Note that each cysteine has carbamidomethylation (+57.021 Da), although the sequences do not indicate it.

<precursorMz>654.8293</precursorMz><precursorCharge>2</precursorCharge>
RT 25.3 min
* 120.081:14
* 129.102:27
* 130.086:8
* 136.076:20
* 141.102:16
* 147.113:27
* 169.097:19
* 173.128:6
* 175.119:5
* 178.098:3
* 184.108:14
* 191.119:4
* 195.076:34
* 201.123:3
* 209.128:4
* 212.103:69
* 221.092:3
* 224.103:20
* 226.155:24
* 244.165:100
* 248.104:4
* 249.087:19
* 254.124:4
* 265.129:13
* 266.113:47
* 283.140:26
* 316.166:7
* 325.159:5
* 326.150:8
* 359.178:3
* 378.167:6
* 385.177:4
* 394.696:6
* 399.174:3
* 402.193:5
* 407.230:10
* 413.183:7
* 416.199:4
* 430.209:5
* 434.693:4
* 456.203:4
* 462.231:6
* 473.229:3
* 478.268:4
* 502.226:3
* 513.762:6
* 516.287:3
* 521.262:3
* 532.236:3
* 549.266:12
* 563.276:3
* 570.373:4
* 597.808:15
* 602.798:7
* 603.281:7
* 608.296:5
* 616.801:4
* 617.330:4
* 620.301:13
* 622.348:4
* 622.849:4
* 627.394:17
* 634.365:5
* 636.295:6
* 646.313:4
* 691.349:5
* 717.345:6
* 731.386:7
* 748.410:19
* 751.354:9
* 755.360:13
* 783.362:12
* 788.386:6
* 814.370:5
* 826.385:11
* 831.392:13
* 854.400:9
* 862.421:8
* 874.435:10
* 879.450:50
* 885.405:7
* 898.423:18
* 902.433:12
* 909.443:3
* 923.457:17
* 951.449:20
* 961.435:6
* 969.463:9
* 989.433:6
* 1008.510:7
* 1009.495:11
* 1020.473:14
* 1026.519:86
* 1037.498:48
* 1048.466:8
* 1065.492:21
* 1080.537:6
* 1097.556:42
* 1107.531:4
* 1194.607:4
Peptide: NPAFMNRAYPK - secure
PTMs: none
Theoretical neutral mass: 1307.6445 Da
Mass error: -0.3 ppm
Share of listed intensity explained: 69%
Bonds covered: 10 of 10
Stretches of unproven order: none
What each peak is: 120.081 (immonium F) | 129.102 (y1-H2O) | 130.086 (y1-NH3) | 136.076 (immonium Y) | 141.102 (internal-PA-CO) | 147.113 (y1) | 169.097 (internal-PA) | 184.108 (a2) | 195.076 (b2-NH3) | 212.103 (b2) | 226.155 (y2-H2O) | 244.165 (y2) | 265.129 (b3-H2O) | 266.113 (b3-NH3) | 283.140 (b3) | 316.166 (internal-PAF) | 402.193 (internal-MNR) | 407.230 (y3) | 413.183 (b4-NH3) | 416.199 (b7 2+) | 430.209 (b4) | 473.229 (internal-MNRA) | 478.268 (y4) | 513.762 (y8 2+) | 597.808 (y10 2+) | 634.365 (y5) | 646.313 (parent-NH3 2+) | 717.345 (internal-PAFMNR) | 731.386 (y6-NH3) | 748.410 (y6) | 814.370 (b7-NH3) | 831.392 (b7) | 862.421 (y7-NH3) | 874.435 (a8) | 879.450 (y7) | 885.405 (b8-NH3) | 902.433 (b8) | 1009.495 (y8-NH3) | 1026.519 (y8) | 1037.498 (a9) | 1048.466 (b9-NH3) | 1065.492 (b9) | 1080.537 (y9-NH3) | 1097.556 (y9) | 1194.607 (y10)

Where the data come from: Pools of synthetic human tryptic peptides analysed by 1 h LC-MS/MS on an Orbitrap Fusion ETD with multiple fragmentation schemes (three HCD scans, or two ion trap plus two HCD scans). The sample: run type: standard. Fragmentation: HCD. Origin: chemical peptide synthesis.